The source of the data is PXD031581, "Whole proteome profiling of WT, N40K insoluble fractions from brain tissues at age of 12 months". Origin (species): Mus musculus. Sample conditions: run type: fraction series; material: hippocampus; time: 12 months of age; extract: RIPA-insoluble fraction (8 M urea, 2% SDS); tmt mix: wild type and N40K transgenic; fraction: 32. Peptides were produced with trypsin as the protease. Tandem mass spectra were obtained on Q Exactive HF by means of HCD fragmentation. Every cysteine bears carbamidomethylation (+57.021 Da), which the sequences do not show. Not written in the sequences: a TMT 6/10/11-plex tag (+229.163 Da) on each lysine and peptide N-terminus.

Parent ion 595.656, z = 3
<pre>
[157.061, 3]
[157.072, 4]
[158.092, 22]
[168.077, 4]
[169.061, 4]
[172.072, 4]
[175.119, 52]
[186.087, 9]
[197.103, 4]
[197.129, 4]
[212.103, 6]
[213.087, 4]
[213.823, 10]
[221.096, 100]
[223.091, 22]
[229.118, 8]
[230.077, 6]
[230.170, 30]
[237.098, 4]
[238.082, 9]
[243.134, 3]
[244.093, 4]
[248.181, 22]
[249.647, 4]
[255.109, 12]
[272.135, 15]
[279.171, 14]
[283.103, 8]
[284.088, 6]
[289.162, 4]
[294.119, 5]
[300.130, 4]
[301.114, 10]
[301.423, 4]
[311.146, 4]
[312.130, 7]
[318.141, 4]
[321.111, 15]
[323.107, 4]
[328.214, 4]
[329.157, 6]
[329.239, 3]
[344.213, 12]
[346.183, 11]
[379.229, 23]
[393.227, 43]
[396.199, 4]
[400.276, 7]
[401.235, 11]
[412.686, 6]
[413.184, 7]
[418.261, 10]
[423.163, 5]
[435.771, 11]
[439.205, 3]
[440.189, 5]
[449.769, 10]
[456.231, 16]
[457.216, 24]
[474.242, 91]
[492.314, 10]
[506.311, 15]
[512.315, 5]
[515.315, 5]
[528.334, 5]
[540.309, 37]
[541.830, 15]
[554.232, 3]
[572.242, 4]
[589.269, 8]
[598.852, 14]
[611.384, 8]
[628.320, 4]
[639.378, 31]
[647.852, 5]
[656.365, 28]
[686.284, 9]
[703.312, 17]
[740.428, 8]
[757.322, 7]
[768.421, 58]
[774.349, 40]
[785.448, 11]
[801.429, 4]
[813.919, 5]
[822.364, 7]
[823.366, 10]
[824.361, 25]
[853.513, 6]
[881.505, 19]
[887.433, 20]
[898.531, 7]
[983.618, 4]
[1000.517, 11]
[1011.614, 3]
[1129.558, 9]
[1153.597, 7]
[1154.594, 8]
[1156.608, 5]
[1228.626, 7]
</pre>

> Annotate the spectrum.
  175.119 y1
  289.162 y2
  346.183 y3
  474.242 y4
  589.269 y5
  703.312 y6
  774.349 y7
  887.433 y8
  1000.517 y9
  1129.558 y10
  1228.626 y11
  344.213 b1
  401.235 b2
  279.171 b3^2
  785.448 b5
  393.227 b5^2
  898.531 b6
  449.769 b6^2
  1011.614 b7
  506.311 b7^2
  541.830 b8^2
  598.852 b9^2
  656.365 b10^2
  158.092 y1-NH3
  272.135 y2-NH3
  329.157 y3-NH3
  456.231 y4-H2O
  457.216 y4-NH3
  572.242 y5-NH3
  686.284 y6-NH3
  757.322 y7-NH3
  540.309 b3-NH3
  639.378 b4-NH3
  768.421 b5-NH3
  881.505 b6-NH3
  647.852 b10-NH3^2
  983.618 a7
  172.072 int. GN
  186.087 int. AN
  229.118 int. VE
  230.077 int. ND
  243.134 int. EI
  244.093 int. DQ
  300.130 int. QGN
  301.114 int. AND
  230.170 tag ion

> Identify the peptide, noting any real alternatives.
1) NGRVEIIANDQGNR (confident, 99%)

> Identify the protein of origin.
Endoplasmic reticulum chaperone BiP (Hspa5, P20029), residues 48 to 61.

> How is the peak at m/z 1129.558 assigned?
Ion y10 is the peak at m/z 1129.558: the last 10 residues (EIIANDQGNR), charge 1+.